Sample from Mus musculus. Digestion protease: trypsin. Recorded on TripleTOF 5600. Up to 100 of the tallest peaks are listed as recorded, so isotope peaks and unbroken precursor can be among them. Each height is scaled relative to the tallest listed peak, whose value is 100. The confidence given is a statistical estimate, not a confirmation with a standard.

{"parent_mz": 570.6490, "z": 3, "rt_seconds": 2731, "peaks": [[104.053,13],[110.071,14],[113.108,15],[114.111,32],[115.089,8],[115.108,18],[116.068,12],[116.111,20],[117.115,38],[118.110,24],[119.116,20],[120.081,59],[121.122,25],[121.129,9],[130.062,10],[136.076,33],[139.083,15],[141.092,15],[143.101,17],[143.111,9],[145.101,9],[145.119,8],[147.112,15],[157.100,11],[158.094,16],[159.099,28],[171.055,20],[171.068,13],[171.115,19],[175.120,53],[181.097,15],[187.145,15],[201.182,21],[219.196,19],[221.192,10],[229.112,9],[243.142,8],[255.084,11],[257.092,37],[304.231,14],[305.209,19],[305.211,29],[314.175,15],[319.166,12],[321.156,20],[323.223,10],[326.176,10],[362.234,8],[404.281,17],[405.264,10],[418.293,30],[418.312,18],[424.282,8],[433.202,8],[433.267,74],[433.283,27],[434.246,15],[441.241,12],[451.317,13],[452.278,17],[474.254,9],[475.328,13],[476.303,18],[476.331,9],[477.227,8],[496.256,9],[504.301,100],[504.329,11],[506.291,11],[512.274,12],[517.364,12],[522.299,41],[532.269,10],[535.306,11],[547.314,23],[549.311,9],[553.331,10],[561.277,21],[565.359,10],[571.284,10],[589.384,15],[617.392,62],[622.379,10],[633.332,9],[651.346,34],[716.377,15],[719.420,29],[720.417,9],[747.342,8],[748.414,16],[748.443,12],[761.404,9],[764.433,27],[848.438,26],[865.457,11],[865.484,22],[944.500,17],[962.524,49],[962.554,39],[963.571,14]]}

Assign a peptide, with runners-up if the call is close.
[iTRAQ8plex]-QALMPTLEALYR
Reliability: 90%

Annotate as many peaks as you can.
175.12 (y1 +R), 522.30 (y4 +ALY), 651.35 (y5 +E), 326.18 (y5^2), 764.43 (y6 +L), 865.48 (y7 +T), 962.52 (y8 +P), 433.27 (b1 +[iTRAQ8plex]-Q), 504.30 (b2 +A), 617.39 (b3 +L), 748.44 (b4 +M), 158.09 (y1-NH3), 321.16 (y2-NH3), 434.25 (y3-NH3), 633.33 (y5-H2O), 848.44 (y7-NH3), 512.27 (int PTLEA), 104.05 (immonium M), 136.08 (immonium Y), 305.21 (intact tag), 113.11 (reporter), 114.11 (reporter), 115.11 (reporter), 116.11 (reporter), 117.12 (reporter), 118.11 (reporter), 119.12 (reporter), 121.12 (reporter)

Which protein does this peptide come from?
Histone acetyltransferase p300 (Ep300, B2RWS6), residues 1055 to 1066; number of other genes with the same peptide: 2.

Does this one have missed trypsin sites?
Missed sites: 0.

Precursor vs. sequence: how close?
Theory gives m/z 570.6569; the error is then -13.9 ppm.

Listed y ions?
y1, y4, y5, y6, y7 and y8.